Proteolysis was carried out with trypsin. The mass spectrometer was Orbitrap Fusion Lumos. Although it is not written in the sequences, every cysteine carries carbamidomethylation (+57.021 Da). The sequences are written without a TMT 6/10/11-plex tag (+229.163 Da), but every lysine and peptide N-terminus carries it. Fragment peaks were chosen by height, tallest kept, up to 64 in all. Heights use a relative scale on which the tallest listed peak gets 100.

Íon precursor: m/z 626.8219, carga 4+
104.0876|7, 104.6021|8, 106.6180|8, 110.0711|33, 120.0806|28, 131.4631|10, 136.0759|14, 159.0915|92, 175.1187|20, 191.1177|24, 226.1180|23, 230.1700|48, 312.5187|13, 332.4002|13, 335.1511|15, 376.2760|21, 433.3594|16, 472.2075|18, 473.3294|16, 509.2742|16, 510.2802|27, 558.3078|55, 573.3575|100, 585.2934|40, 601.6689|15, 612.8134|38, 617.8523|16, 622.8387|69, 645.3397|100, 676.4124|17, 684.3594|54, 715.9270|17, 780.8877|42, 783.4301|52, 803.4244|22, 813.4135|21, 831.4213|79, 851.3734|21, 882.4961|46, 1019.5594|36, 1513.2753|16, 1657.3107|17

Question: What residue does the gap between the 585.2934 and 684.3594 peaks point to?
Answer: Taking the difference yields 99.0660, in agreement with valine (V), residue mass 99.0684.

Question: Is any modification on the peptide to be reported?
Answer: No.

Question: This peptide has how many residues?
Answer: Its length is 19 residues.

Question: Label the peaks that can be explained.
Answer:
y1 175.1187
y2 335.1511
y3 472.2075
y4 585.2934
y5 684.3594
y6 783.4301
y7 882.4961
y8 1019.5594
y8++ 510.2802
y10++ 622.8387
y13++ 780.8877
b3 558.3078
b4 645.3397
b5 831.4213
b5-H2O 813.4135
a5 803.4244
PQ internal 226.1180
immonium H 110.0711
immonium W 159.0915
intact tag 230.1700

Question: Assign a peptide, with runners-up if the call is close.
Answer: AQESWLNSDPQHVVVIHCR
Probability: 99%

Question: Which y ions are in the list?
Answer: y1, y2, y3, y4, y5, y6, y7, y8, y10 and y13.